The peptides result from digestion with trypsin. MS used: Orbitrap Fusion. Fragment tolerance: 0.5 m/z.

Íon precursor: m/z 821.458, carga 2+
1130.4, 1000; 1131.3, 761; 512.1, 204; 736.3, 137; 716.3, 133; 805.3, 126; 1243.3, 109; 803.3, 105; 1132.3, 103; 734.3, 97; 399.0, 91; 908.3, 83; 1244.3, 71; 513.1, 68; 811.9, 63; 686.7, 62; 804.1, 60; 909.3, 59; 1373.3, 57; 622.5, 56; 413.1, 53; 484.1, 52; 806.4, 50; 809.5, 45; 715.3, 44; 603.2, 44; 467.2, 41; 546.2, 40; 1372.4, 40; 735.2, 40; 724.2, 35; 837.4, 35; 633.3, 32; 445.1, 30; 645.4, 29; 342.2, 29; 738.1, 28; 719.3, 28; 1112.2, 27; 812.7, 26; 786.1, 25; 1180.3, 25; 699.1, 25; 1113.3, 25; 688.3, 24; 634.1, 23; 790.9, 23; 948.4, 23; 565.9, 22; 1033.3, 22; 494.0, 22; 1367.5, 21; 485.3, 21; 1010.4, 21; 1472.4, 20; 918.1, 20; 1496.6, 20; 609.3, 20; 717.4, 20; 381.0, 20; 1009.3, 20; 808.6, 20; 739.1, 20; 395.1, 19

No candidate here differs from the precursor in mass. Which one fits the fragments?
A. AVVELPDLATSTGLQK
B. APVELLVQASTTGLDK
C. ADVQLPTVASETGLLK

A
b and y ions matched to peaks: 23 for A, 4 for B and 1 for C.

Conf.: confident, 99%
Fragment assignments: 381.0 = b4-18; 399.0 = b4; 445.1 = y4; 484.1 = a5; 494.0 = b5-18; 512.1 = b5; 513.1 = b5 13C; 546.2 = y5; 609.3 = b6; 633.3 = y6; 686.7 = y13^2+; 716.3 = y7-18; 717.4 = y7-18 13C; 724.2 = b7; 734.3 = y7; 735.2 = y7 13C; 736.3 = y14^2+; 805.3 = y8; 806.4 = y8 13C; 837.4 = b8; 908.3 = b9; 909.3 = b9 13C; 1009.3 = b10; 1033.3 = y10; 1130.4 = y11; 1131.3 = y11 13C; 1243.3 = y12; 1244.3 = y12 13C; 1367.5 = b14